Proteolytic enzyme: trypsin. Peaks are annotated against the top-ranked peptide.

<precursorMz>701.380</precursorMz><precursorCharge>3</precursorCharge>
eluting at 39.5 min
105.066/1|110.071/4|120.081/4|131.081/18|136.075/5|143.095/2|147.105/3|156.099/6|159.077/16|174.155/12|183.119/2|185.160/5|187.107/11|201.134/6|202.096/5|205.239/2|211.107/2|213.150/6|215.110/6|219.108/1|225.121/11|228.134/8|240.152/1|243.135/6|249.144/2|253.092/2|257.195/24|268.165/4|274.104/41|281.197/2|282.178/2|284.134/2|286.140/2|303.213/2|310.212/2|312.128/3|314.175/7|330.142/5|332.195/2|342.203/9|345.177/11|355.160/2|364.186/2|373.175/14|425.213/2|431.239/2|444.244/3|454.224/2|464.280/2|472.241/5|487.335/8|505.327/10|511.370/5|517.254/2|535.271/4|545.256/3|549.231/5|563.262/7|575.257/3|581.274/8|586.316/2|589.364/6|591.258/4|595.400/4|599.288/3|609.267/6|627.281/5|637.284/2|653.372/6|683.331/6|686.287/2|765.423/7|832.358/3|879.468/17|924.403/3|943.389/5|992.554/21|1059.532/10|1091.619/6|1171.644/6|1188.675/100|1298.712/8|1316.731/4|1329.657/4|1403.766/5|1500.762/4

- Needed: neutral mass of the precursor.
  That works out to 2101.118 Da: (m/z − 1.00728) × 3.

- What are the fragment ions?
  303.213,y2 +RK
487.335,y4 +AL
765.423,y6 +YD
879.468,y7 +N
992.554,y8 +L
1091.619,y9 +V
1188.675,y10 +P
1316.731,y11 +Q
1403.766,y12 +S
159.077,b2 +SA
274.104,b3 +D
373.175,b4 +V
472.241,b5 +V
1500.762,b14
1171.644,y10-NH3
1298.712,y11-H2O
355.160,b4-H2O
131.081,a2
345.177,a4
444.244,a5
228.134,internal-LN
286.140,internal-ADV
310.212,internal-PVL
312.128,internal-NSQ-H2O
330.142,internal-NSQ
136.075,immonium Y

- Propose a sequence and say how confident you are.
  {"SADVVLNSQPVLNYDALRK": 0.99}

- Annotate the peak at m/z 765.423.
  The identity of the m/z 765.423 peak is y6: the last 6 residues (YDALRK), charge 1+.

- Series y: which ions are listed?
  y2, y4, y6, y7, y8, y9, y10, y11 and y12.

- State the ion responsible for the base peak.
  The signal at m/z 1188.675 is annotated y10: the last 10 residues (PVLNYDALRK), charge 1+.

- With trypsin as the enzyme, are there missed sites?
  1 altogether: after R18.